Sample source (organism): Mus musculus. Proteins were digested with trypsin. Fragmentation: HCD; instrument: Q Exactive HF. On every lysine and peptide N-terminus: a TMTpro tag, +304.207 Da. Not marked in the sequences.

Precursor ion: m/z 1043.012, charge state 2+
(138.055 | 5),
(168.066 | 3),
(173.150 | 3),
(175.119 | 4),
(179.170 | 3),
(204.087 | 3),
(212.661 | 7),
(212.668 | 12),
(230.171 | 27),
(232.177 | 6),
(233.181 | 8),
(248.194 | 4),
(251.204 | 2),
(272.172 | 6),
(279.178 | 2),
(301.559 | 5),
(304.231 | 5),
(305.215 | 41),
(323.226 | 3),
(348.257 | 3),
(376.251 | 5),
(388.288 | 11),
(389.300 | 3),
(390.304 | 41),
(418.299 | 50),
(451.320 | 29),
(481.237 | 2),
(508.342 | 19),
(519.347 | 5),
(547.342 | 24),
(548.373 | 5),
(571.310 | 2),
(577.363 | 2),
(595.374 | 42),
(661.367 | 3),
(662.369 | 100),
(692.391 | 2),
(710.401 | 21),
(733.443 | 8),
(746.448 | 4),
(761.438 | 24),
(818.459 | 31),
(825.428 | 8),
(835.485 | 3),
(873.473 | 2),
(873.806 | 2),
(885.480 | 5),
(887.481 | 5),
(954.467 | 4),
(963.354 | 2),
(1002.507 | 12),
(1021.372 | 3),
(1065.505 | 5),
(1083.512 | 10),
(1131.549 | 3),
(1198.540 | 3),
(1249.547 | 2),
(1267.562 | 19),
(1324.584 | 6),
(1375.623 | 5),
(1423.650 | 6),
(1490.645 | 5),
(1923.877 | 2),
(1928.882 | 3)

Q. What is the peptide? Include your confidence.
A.
1) IEDVGS[Dehydrated]DEEDDSGK - high, 90%

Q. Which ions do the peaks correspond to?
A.
- intact tag, 305.215
- a1, 390.304
- b1, 418.299
- y1, 451.320
- y2, 508.342
- a2, 519.347
- b2, 547.342
- y3-H2O, 577.363
- y3, 595.374
- b3, 662.369
- y4-H2O, 692.391
- y4, 710.401
- a4, 733.443
- b4, 761.438
- b5, 818.459
- y5, 825.428
- b6, 887.481
- y6, 954.467
- b7, 1002.507
- y7-H2O, 1065.505
- y7, 1083.512
- b8, 1131.549
- y8, 1198.540
- y9-H2O, 1249.547
- y9, 1267.562
- y10, 1324.584
- b10, 1375.623
- y11, 1423.650
- b11, 1490.645

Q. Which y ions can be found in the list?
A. y1, y2, y3, y4, y5, y6, y7, y8, y9, y10 and y11.

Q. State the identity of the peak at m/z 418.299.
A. m/z 418.299: b1, the first residue (I), charge 1+.

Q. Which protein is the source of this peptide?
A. Heat shock protein HSP 90-beta (Hsp90ab1, P11499), residues 250 to 263.

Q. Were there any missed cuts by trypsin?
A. No, none.